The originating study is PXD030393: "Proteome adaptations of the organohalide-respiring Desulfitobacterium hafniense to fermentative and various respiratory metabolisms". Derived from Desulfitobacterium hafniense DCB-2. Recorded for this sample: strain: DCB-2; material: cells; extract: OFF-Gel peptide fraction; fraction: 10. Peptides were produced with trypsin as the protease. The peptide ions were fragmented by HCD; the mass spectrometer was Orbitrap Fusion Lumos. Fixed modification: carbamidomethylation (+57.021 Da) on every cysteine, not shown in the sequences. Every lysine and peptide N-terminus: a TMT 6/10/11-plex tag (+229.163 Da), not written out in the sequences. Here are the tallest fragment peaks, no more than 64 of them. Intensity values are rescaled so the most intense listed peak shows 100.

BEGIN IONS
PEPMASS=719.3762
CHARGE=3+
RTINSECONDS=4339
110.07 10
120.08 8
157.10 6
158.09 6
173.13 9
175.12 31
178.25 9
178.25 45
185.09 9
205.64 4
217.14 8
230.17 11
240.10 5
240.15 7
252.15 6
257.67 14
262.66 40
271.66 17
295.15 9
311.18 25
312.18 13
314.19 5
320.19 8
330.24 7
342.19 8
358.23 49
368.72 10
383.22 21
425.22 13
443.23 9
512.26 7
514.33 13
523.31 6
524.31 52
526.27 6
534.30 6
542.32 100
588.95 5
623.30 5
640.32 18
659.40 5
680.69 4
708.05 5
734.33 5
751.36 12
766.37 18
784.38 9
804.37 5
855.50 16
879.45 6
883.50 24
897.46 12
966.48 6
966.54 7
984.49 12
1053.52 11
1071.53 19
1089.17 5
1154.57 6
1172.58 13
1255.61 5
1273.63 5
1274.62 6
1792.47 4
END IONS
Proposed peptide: unassigned
Measured neutral mass: 2155.107 Da